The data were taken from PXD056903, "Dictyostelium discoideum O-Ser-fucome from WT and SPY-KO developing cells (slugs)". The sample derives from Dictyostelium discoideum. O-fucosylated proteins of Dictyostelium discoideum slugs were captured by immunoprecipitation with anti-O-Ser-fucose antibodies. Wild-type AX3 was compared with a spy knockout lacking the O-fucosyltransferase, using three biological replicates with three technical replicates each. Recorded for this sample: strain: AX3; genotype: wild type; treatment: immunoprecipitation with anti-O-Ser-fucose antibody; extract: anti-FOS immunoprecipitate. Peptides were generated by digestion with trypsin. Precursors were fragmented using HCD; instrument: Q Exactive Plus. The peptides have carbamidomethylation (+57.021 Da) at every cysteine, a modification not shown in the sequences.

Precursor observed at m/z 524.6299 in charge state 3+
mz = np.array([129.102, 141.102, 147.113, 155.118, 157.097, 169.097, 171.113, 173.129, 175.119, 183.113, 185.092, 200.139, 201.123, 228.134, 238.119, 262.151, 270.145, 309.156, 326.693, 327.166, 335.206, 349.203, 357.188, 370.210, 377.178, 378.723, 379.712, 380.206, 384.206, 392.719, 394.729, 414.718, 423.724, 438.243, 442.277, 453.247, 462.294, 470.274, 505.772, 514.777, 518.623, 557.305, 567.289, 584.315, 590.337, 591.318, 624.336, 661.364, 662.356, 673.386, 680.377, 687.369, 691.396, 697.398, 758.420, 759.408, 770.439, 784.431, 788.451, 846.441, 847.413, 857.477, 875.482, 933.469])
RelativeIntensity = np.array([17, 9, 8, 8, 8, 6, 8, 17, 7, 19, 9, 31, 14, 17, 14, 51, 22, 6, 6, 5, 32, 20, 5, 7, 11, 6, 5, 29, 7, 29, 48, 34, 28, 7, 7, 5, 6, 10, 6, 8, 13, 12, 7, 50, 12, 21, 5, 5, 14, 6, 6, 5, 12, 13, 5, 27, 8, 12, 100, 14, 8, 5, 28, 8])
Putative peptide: NIKNNLSPTQTTLK
Confidence: 99%
Theoretical neutral mass: 1570.8679 Da; Source protein: Nuclear pore complex protein DDB_G0274915 (DDB_G0274915, Q555D2); Residues: 270-283; Taxon: Dictyostelium discoideum; Neutral mass: 1570.868 Da
Ions assigned:
- y1, 147.113
- y4, 462.294
- y6, 691.396
- y7, 788.451
- y7^2, 394.729
- y8, 875.482
- y8^2, 438.243
- b2, 228.134
- b4, 470.274
- b5, 584.315
- b6, 697.398
- b6^2, 349.203
- b7, 784.431
- b7^2, 392.719
- y1-18, 129.102
- y6-18, 673.386
- y7-18, 770.439
- y8-18, 857.477
- b4-17, 453.247
- b5-17, 567.289
- b6-17, 680.377
- b7-17^2, 384.206
- a2, 200.139
- a4, 442.277
- precursor-18^3, 518.623
- internal SP-28, 157.097
- internal LS-28, 173.129
- internal LS-18, 183.113
- internal SP, 185.092
- internal LS, 201.123
- internal PTQ-18, 309.156
- internal PTQ, 327.166
- internal KNN, 357.188